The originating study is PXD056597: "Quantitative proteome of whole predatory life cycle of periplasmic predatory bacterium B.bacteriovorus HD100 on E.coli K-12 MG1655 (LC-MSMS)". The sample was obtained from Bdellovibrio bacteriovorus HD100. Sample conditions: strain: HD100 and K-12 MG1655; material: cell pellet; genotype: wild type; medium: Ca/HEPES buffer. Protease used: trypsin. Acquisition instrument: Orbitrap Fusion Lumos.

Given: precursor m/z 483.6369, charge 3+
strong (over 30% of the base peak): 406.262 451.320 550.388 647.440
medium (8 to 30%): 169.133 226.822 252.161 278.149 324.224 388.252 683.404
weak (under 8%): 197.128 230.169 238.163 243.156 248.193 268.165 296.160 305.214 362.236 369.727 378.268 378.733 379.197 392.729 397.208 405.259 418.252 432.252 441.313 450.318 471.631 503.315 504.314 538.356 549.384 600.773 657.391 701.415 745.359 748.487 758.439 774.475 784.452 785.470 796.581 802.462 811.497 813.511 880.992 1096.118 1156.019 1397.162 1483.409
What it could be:
1. [TMTpro]-TPPTTPVK[TMTpro] 99%
Monoisotopic mass: 1447.8896 Da; Mass error: -0.5 ppm; Backbone bonds with an ion: 6 of 7; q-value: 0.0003; Protein: Regulatory protein (phcB, Q6MIS7); Protein's organism: Bdellovibrio bacteriovorus; Residues whose order the peaks leave open: P3-T4
Peaks accounted for:
169.133 → internal-PV-28
197.128 → internal-PV
278.149 → internal-PPT-18
296.160 → internal-PPT
305.214 → cleaved tag
324.224 → y3^2+
378.268 → a1
397.208 → internal-PPTT
406.262 → b1
451.320 → y1
503.315 → b2
550.388 → y2
647.440 → y3
683.404 → b4-18
701.415 → b4
748.487 → y4
784.452 → b5-18
802.462 → b5